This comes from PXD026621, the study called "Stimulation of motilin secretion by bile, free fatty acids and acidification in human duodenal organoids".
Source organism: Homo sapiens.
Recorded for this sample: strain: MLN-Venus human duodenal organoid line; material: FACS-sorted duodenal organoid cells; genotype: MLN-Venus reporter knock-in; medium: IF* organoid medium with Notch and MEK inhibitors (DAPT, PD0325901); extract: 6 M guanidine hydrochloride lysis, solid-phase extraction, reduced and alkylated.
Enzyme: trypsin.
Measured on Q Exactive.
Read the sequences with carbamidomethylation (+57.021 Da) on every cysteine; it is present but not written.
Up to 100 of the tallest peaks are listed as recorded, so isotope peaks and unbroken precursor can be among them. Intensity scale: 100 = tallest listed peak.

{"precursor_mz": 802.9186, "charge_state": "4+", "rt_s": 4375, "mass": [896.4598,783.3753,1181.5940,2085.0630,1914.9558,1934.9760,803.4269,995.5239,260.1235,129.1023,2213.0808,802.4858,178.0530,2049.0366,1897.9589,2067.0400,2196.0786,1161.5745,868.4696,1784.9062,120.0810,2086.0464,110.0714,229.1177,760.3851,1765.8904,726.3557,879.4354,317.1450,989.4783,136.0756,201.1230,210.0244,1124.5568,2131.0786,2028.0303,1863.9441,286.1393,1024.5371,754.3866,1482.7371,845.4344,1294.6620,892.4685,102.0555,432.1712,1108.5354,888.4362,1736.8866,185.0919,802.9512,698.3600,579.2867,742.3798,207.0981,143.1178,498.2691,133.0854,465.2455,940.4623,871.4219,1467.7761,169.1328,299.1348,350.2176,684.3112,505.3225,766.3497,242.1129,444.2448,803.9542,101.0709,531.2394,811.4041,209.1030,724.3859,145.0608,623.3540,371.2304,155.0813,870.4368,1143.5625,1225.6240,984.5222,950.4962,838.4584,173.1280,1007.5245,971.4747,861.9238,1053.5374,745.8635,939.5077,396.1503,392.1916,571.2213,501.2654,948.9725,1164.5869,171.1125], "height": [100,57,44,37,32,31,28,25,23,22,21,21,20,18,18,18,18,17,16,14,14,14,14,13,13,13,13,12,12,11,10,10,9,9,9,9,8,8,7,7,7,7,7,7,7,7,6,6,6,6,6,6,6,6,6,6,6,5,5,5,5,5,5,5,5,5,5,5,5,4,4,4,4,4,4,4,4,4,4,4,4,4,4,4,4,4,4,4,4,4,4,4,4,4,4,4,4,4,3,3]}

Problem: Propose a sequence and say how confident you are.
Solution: VIHDNFGIVEGLMTTVHAITATQKTVDGPSG [0.99]

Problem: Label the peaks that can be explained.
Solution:
260.1235 y3
317.1450 y4
432.1712 y5
531.2394 y6
760.3851 y8
888.4362 y9
989.4783 y10
1161.5745 y12
1482.7371 y15
892.4685 y18++
1914.9558 y19
2028.0303 y20
2085.0630 y21
350.2176 b3
465.2455 b4
579.2867 b5
726.3557 b6
783.3753 b7
392.1916 b7++
896.4598 b8
995.5239 b9
498.2691 b9++
1124.5568 b10
1181.5940 b11
1294.6620 b12
1863.9441 b17
1934.9760 b18
1024.5371 b19++
145.0608 y2-H2O
242.1129 y3-H2O
299.1348 y4-H2O
742.3798 y8-H2O
870.4368 y9-H2O
871.4219 y9-NH3
971.4747 y10-H2O
1143.5625 y12-H2O
1765.8904 y18-H2O
1897.9589 y19-NH3
948.9725 y19-H2O++
2067.0400 y21-H2O
2196.0786 y22-H2O
766.3497 b7-NH3
879.4354 b8-NH3
2131.0786 b20-H2O
698.3600 a6
868.4696 a8
143.1178 internal GI-CO
155.0813 internal GP
171.1125 internal GI
173.1280 internal TV-CO
185.0919 internal PS
201.1230 internal TV
209.1030 internal HA
229.1177 internal VE
286.1393 internal VEG
444.2448 internal KTVD
101.0709 imm. Q
102.0555 imm. E
110.0714 imm. H
120.0810 imm. F

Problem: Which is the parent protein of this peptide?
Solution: Glyceraldehyde-3-phosphate dehydrogenase (GAPDH, P04406), residues 163 to 193.

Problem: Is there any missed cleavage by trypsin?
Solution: Number missed: 1, directly after K24.